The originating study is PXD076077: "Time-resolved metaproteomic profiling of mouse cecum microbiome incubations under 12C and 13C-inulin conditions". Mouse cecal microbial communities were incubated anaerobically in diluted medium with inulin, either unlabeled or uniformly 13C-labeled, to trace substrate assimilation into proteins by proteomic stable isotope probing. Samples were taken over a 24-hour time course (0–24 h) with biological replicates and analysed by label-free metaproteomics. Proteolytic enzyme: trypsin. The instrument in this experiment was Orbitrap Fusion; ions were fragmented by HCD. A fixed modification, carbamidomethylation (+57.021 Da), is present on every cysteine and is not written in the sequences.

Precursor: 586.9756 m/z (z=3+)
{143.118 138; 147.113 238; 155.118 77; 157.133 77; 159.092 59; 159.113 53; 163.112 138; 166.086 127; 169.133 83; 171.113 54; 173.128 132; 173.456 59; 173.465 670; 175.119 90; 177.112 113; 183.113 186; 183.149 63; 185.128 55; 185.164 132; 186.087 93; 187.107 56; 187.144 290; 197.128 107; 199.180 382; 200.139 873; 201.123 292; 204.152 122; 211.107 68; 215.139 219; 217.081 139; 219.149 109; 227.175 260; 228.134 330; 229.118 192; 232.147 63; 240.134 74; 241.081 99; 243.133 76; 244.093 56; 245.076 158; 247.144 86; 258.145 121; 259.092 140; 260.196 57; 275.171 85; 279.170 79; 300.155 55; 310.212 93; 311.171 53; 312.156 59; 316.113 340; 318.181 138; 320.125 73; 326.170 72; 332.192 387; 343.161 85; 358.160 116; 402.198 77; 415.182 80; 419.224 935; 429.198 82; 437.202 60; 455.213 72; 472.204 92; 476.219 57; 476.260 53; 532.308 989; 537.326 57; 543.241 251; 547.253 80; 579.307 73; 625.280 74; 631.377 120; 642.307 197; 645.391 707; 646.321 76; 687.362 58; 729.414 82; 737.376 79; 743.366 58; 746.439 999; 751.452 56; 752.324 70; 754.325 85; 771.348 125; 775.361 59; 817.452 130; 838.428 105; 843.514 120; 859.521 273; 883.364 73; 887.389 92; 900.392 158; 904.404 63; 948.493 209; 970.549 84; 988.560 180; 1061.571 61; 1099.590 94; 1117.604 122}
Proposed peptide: NLDEAVEELTLISGQK (0.99)
Mods: none
Calculated monoisotopic mass: 1757.9047 Da
Explained intensity: 70%
Backbone bonds with an ion: 14 of 15
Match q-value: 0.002
Identified fragments: y1+ (147.11), y2+ (275.17), y3+ (332.19), y4+ (419.22), y5+ (532.31), y6+ (645.39), y7+ (746.44), y8+ (859.52), y9+ (988.56), y10+ (1117.60), b2+ (228.13), b3+ (343.16), b4+ (472.20), b5+ (543.24), b6+ (642.31), b7+ (771.35), b8+ (900.39), y2-NH3+ (258.15), y4-NH3+ (402.20), y7-NH3+ (729.41), y9-H2O+ (970.55), y10-H2O+ (1099.59), b2-NH3+ (211.11), b6-NH3+ (625.28), b7-NH3+ (754.33), b8-NH3+ (883.36), a2+ (200.14), int. AV-CO (143.12), int. AV (171.11), int. IS-CO (173.13), int. IS-H2O (183.11), int. GQ (186.09), int. LT-CO (187.14), int. LT-H2O (197.13), int. LI-CO (199.18), int. IS (201.12), int. LT (215.14), int. DE-CO (217.08), int. LI (227.18), int. LD (229.12), int. EE-H2O (241.08), int. EL (243.13), int. DE (245.08), int. EE (259.09), int. EAV (300.16), int. DEA (316.11), int. LDE (358.16), int. DEAV (415.18), int. LDEA (429.20)